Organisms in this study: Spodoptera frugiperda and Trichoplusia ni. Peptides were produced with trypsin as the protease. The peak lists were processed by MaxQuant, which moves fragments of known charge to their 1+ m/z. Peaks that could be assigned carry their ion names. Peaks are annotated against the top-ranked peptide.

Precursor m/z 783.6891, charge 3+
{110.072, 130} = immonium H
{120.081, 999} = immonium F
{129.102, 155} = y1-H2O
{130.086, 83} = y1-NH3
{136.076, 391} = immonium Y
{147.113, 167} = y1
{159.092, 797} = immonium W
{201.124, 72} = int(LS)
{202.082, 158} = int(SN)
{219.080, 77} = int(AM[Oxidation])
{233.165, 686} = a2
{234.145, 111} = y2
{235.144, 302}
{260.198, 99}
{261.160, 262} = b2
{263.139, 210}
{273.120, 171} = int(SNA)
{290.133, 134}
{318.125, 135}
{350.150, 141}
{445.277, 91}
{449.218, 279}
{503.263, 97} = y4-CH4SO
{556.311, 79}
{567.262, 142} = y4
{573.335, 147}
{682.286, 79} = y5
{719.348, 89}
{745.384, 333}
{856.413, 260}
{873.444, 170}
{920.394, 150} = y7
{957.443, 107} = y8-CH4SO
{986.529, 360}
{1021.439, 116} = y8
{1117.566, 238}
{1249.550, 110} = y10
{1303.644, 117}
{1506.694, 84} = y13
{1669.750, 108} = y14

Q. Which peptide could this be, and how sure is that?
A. FLSNAM[Oxidation]YSGLDITHTDWM[Oxidation]SK [0.98]